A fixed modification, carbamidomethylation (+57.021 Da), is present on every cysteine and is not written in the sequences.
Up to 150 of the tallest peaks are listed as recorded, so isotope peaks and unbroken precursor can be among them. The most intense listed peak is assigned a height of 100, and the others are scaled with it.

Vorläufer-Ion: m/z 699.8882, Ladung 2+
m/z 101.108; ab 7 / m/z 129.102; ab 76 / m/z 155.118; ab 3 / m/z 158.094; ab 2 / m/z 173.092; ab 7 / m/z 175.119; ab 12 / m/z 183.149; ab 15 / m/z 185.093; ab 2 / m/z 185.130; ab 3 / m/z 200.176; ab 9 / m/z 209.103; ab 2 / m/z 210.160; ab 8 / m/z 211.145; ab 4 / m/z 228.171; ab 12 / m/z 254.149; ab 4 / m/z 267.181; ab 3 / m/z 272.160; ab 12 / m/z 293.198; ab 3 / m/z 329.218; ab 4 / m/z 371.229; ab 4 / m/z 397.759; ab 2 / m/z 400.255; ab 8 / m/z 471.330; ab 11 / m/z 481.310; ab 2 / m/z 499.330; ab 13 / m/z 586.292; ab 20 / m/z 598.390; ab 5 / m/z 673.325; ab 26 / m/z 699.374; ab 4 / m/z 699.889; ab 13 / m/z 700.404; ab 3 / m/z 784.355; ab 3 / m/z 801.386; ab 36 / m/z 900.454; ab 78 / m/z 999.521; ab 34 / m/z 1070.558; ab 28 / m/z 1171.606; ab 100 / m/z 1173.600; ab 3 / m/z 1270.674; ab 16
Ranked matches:
1. KVTAVVQSPQGER (prob. 99%)
Mods: none; Formula: C59H103N19O20; Explained intensity: 76%; Backbone bonds with an ion: 9 of 12; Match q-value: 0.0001; From protein: Plasma membrane ATPase (BJF96_g5017, A0A2J8C3N6); Protein positions: 462-474; Taxon: Verticillium dahliae; Measured neutral mass: 1397.762 Da
Marked peaks:
101.11 → a1
158.09 → y1-17
173.09 → TA internal
175.12 → y1
185.09 → SP internal
200.18 → a2
210.16 → b2-18
211.15 → b2-17
228.17 → b2
254.15 → VTA-18 internal
272.16 → VTA internal
329.22 → b3
371.23 → VTAV internal
400.26 → b4
481.31 → b5-18
586.29 → y5
598.39 → b6
673.33 → y6
699.89 → p^2
784.36 → y7-17
801.39 → y7
900.45 → y8
999.52 → y9
1070.56 → y10
1171.61 → y11
1270.67 → y12

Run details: The analysed material came from Verticillium dahliae JR2. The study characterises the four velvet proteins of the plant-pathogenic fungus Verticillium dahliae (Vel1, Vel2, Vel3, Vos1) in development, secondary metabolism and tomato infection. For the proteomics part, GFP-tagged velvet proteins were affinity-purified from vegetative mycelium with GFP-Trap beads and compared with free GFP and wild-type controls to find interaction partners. The enzyme used for digestion was trypsin. Measurements were performed with Q Exactive HF as the instrument. Fragment peaks have been charge-reduced to 1+ wherever their charge could be determined.